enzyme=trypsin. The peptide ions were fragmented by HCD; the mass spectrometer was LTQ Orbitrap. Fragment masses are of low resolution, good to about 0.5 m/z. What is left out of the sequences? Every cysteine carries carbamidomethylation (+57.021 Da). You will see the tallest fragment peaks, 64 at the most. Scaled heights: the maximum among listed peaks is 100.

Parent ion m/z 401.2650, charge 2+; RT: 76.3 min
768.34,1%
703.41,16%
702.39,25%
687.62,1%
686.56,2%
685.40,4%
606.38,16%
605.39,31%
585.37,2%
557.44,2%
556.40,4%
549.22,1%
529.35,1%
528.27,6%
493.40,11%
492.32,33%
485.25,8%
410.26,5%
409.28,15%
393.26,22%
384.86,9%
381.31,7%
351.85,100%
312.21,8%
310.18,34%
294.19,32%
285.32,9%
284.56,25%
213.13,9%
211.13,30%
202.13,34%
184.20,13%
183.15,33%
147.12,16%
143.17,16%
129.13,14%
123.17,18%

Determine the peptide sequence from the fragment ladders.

The precursor has m/z 401.2650 and charge 2+, which gives a neutral mass of 800.515 Da.

Reading from the C-terminal end, the y series starts at water plus a proton (19.018):
y1 147.12: +128.10 = K/Q
y2 294.19: +147.07 = F
y3 393.26: +99.07 = V
y4 492.32: +99.06 = V
y5 605.39: +113.07 = L/I
y6 702.39: +97.00 = P
From the last y ion up to MH+: 99.13 = V

b ions, from the N-terminus, starting at a proton (1.007):
b 310.18: +309.17 = unidentified residues
b 409.28: +99.10 = V
End of the b ladder to MH+ - H2O: 374.23 = unidentified residues

The peptide assignment is VPLVVFK, for which the calculated mass is 800.516 Da. These steps cannot tell L from I or K from Q.

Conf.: firm, 99%
What each peak is:
351.85 → y6++
310.18 → b3
492.32 → y4
294.19 → y2
605.39 → y5
702.39 → y6
393.26 → y3
147.12 → y1
606.38 → y5 iso1
409.28 → b4
129.13 → y1-H2O
493.40 → y4 iso1
381.31 → a4
410.26 → b4 iso1
685.40 → y6-NH3
686.56 → y6-NH3 iso1